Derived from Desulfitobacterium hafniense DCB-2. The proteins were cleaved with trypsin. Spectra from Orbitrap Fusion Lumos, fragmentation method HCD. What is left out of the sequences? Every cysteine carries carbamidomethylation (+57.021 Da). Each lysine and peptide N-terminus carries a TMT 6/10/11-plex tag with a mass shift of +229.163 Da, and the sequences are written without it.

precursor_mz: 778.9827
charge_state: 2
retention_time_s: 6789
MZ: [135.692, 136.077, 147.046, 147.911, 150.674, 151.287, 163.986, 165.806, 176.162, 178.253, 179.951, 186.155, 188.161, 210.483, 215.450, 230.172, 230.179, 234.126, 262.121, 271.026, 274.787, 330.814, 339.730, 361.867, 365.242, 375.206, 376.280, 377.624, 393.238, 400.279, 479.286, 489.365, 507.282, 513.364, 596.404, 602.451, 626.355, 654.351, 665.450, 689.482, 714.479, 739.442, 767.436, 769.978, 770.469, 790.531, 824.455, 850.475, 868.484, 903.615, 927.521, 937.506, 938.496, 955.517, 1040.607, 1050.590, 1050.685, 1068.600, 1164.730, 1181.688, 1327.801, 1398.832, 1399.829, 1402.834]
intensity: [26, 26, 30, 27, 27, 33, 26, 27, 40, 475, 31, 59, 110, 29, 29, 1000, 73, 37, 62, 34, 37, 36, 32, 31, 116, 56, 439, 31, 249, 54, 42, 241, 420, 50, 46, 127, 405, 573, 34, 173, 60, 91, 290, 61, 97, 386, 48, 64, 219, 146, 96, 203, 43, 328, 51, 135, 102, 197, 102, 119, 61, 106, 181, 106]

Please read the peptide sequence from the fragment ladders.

Precursor m/z = 778.9827, charge = 2+, neutral mass = 1555.951 Da.

Take water plus a proton (19.018) as the start and read the y series from the C-terminus:
y1 376.280: +357.262 = K(+229.16)
y2 489.365: +113.085 = L/I
y3 602.451: +113.086 = L/I
y4 689.482: +87.031 = S
y5 790.531: +101.049 = T
y6 903.615: +113.084 = L/I
y7 1050.685: +147.070 = F
y8 1164.730: +114.045 = N
Remainder from the last y ion to MH+: 392.23 = Y with the terminal +229.16

b series, read from the N-terminus, beginning at a proton (1.007):
b1 393.238: +392.231 = Y with the terminal +229.16
b2 507.282: +114.044 = N
b3 654.351: +147.069 = F
b4 767.436: +113.085 = L/I
b5 868.484: +101.048 = T
b6 955.517: +87.033 = S
b7 1068.600: +113.083 = L/I
b8 1181.688: +113.088 = L/I
Between the last b ion and the whole peptide (MH+ - H2O): 357.26 = K(+229.16)

Peptide matched to the spectrum: YNFITSIIK, computed mass 1555.938 Da. These steps cannot tell L from I.

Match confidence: 0.99
Assignments:
y1 376.280
y2 489.365
y3 602.451
y4 689.482
y5 790.531
y6 903.615
y7 1050.685
y8 1164.730
b1 393.238
b2 507.282
b3 654.351
b4 767.436
b5 868.484
b6 955.517
b7 1068.600
b8 1181.688
b5-H2O 850.475
b6-H2O 937.506
b6-NH3 938.496
b7-H2O 1050.590
a1 365.242
a2 479.286
a3 626.355
a4 739.442
a6 927.521
a7 1040.607
prec-H2O++ 769.978
prec-NH3++ 770.469
NF-CO internal 234.126
NF internal 262.121
NFI internal 375.206
immonium Y 136.077
intact tag 230.172